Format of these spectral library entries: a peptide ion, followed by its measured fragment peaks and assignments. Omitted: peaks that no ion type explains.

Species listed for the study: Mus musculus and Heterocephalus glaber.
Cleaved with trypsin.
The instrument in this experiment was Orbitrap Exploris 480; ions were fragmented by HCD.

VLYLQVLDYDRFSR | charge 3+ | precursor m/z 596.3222
120.081 9 imm. F
136.076 41 imm. Y
175.119 12 y1
185.165 43 a2
213.160 24 b2
228.136 4 internal QV
242.150 8 internal LQ
249.160 19 internal LY-CO
277.156 14 internal LY
283.166 6 y4 2+
376.223 9 b3
405.213 10 internal YLQ
409.220 7 y3
422.209 33 y6 2+
479.728 5 y7 2+
536.264 19 y8 2+
548.297 4 y4-NH3
565.323 11 y4
585.800 24 y9 2+
640.819 9 y10-H2O 2+
641.317 22 y10-NH3 2+
649.829 43 y10 2+
663.322 5 y5-NH3
706.369 51 y11 2+
787.903 100 y12 2+
826.390 7 y6-NH3
843.415 6 y6
844.445 24 y13 2+
941.409 10 y7-NH3
1054.498 10 y8-NH3
1153.562 6 y9-NH3
Probability correct: 0.99

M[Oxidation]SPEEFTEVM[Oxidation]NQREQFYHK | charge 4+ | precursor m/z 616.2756
110.071 53 imm. H
120.081 100 imm. F
129.103 27 y1-H2O
130.087 12 y1-NH3
136.076 21 imm. Y
147.113 24 y1
207.080 19 a2
235.074 19 b2
266.161 20 y2-H2O
284.172 34 y2
356.146 48 internal PEE
447.235 14 y3
461.169 12 b4
503.213 38 internal PEEF
526.213 16 b5-CH4SO
590.213 35 b5
625.305 25 y9 2+
666.825 27 y10-CH4SO 2+
698.829 58 y10 2+
716.359 29 y11-CH4SO 2+
737.291 12 b6
739.849 14 y11-NH3 2+
748.359 63 y11 2+
780.886 25 y12-CH4SO 2+
803.879 14 y12-H2O 2+
804.370 22 y12-NH3 2+
812.883 24 y12 2+
813.379 37 y12 2+ M+1
831.408 15 y13-CH4SO 2+
863.410 28 y13 2+
Probability correct: 0.99

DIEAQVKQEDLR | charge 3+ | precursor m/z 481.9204
201.124 100 a2
288.201 54 y2
403.237 12 y3
515.249 12 y4-NH3
543.805 12 y9 2+
608.320 16 y10 2+
660.331 27 y5
788.428 24 y6
887.488 17 y7
Probability correct: 0.99

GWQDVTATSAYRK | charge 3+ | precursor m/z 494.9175
129.103 23 y1-H2O
159.092 11 imm. W
216.114 100 a2
244.107 47 b2
298.140 14 internal DVT-H2O
316.152 10 internal DVT
343.162 18 internal QDV
363.203 15 y6 2+
440.241 12 y8-H2O 2+
449.243 24 y8 2+
498.779 13 y9 2+
537.315 20 y4
556.294 19 y10 2+
611.317 39 y11-H2O 2+
611.810 60 y11-NH3 2+
624.348 61 y5
725.395 87 y6
796.433 74 y7
897.478 92 y8
996.556 20 y9
Probability correct: 0.99